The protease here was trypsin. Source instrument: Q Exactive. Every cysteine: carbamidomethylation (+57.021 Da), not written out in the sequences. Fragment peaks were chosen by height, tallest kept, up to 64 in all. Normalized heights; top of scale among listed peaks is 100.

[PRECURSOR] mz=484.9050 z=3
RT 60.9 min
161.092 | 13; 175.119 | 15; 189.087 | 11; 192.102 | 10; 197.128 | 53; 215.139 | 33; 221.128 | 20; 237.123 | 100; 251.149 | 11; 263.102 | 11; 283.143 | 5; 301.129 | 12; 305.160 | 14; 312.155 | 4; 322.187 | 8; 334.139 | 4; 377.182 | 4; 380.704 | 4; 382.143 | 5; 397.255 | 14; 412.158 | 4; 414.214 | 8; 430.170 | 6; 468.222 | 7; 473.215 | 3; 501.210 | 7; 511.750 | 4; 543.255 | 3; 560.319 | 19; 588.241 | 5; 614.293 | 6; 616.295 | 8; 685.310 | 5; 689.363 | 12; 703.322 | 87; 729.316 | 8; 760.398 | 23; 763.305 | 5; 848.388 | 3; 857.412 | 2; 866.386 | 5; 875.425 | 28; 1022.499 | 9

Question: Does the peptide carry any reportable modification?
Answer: No, nothing to report.

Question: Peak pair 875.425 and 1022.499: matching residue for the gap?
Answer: For a gap of 147.074, the match is phenylalanine (F), with residue mass 147.068.

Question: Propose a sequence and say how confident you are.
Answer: EISTFDAEYHLK, 0.99

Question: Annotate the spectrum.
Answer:
- 397.26: y3
- 560.32: y4
- 689.36: y5
- 760.40: y6
- 380.70: y6²⁺
- 875.43: y7
- 1022.50: y8
- 511.75: y8²⁺
- 857.41: y7-H2O
- 312.16: b3-H2O
- 215.14: a2
- 334.14: int FDA
- 412.16: int EYH-H2O
- 414.21: int YHL
- 430.17: int EYH
- 501.21: int AEYH
- 543.26: int EYHL

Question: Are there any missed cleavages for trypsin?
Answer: Zero missed sites.

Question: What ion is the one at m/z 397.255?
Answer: Ion: y3. m/z: 397.255. Corresponds to the last 3 residues (HLK), charge 1+.

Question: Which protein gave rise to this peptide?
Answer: Complement factor H (LOC106595673, A0ABM3CBC1), residues 756 to 767 (shared; other genes: 1).

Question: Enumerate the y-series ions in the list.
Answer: y3, y4, y5, y6, y7 and y8.